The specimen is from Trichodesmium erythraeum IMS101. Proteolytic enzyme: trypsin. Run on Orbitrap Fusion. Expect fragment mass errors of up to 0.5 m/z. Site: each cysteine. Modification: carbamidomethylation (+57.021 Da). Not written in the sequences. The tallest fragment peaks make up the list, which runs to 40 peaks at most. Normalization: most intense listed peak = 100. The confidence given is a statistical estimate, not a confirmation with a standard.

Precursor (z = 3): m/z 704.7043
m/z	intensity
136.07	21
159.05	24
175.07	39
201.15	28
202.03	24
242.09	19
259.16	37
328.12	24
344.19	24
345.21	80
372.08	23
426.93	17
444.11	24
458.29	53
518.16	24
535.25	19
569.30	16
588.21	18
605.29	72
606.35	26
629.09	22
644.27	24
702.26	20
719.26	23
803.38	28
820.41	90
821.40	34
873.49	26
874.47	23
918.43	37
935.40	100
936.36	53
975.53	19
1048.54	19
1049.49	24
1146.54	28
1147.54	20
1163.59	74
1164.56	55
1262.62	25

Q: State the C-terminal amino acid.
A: R, that is, arginine.

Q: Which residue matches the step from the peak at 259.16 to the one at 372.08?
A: The distance between the peaks is 112.92, which fits the residue mass of leucine or isoleucine (L/I), 113.08.

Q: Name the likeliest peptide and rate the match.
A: NSGLYTTIVDIDNTFLGIR 0.99

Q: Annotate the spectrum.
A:
- y1, 175.07
- y3, 345.21
- y4, 458.29
- y5, 605.29
- y7, 820.41
- y8, 935.40
- y9, 1048.54
- y10, 1163.59
- y11, 1262.62
- b3, 259.16
- b4, 372.08
- b5, 535.25
- y3-NH3, 328.12
- y5-NH3, 588.21
- y7-NH3, 803.38
- y10-NH3, 1146.54
- b3-NH3, 242.09
- b5-NH3, 518.16
- b7-H2O, 719.26
- a4, 344.19
- y8-NH3 or y16-H2O 2+, 918.43
- imm. Y, 136.07
- y5 M+1, 606.35
- y7 M+1, 821.40
- y8 M+1, 936.36
- y10-NH3 M+1, 1147.54
- y10 M+1, 1164.56

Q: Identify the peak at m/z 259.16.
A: mz=259.16; ion=b3; description=the first 3 residues (NSG), charge 1+

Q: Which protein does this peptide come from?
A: Methyltransferase type 11 (Tery_3236, Q10ZH3), residues 208 to 226.